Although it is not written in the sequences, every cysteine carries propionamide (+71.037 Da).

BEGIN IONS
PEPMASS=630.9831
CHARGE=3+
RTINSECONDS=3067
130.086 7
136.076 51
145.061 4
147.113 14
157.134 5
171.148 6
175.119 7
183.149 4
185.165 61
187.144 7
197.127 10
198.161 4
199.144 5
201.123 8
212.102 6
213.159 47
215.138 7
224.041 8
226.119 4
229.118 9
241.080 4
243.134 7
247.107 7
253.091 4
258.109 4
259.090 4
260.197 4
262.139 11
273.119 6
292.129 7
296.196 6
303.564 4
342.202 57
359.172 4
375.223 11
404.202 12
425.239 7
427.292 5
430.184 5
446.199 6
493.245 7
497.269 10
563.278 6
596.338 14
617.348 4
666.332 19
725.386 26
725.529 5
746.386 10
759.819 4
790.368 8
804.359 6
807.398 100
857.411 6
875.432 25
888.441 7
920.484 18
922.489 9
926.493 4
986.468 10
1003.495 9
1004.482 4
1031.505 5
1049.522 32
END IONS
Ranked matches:
1. DGKPVVEYQEEELLDK | 99%
Elemental formula: C83H131N19O31
Theoretical neutral mass: 1889.9258 Da
Bond coverage: 10 of 15
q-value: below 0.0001
From protein: Vacuolar fusion protein CCZ1 homolog (CCZ1, Q0VD30)
Protein positions: 115-130
Neutral mass: 1889.927 Da
Order not fixed by the main ion series: D1-V5, E12-L13
Fragment ions: 136.076 imm Y | 725.386 b7 | 875.432 y7 | 596.338 b6 | 147.113 y1 | 375.223 y3 | 262.139 y2 | 986.468 y8-NH3 | 746.386 y6 | 497.269 b5 | 1003.495 y8 | 888.441 b8 | 425.239 internal-PVVE | 493.245 y8-H2O(2+) | 130.086 y1-NH3 | 296.196 internal-PVV | 857.411 y7-H2O | 617.348 y5 | 145.061 a2
Further peaks fit a co-eluting peptide: IVEIPFNSTNK/2 at m/z 631.34, with 213.159 b2 | 342.202 b3 | 563.278 y5 | 807.398 y7 | 920.484 y8 | 1049.522 y9

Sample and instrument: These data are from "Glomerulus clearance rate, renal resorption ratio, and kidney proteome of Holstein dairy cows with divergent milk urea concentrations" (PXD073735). Origin (species): Bos taurus. Sample conditions: strain: German Holstein; material: kidney cortex and medulla; medium: total mixed ration, 15% crude protein. The digestion used trypsin. The measurements were made on Q Exactive HF.